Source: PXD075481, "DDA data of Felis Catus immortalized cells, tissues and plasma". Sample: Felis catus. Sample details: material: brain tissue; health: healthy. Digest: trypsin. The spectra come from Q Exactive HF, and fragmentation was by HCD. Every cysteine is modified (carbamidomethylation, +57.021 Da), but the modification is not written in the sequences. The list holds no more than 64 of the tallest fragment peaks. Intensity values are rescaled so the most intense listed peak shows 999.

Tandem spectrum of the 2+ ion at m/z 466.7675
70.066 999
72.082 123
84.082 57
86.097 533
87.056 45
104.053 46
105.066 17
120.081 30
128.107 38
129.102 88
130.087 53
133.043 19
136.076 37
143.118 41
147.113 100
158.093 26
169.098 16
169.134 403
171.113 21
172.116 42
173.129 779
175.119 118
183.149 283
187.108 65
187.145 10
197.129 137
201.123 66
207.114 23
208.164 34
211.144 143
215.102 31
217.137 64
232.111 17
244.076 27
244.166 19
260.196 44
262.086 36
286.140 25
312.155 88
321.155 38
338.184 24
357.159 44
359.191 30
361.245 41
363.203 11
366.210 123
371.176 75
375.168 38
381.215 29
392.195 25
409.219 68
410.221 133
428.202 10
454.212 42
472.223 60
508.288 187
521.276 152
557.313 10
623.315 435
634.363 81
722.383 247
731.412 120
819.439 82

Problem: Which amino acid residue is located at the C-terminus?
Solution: It is arginine (R).

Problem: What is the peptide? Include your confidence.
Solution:
1. LPVDVAYR - firm, 99%

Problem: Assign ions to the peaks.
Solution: 70.07 = imm. P; 72.08 = imm. V; 86.10 = imm. L/I; 136.08 = imm. Y; 143.12 = int(VA-CO); 158.09 = y1-NH3; 169.13 = int(PV-CO); 171.11 = int(VA); 175.12 = y1; 183.15 = a2; 187.11 = int(VD-CO); 197.13 = int(PV); 211.14 = b2; 215.10 = int(VD); 286.14 = int(DVA); 312.16 = int(PVD); 321.16 = y2-NH3; 338.18 = y2; 392.20 = y3-NH3; 409.22 = y3; 410.22 = y7^2+; 508.29 = y4; 623.32 = y5; 722.38 = y6; 819.44 = y7

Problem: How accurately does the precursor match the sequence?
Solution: Expected m/z 466.7636; deviation +8.3 ppm.

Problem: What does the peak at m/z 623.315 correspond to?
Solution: The identity of the m/z 623.315 peak is y5: the last 5 residues (DVAYR), charge 1+.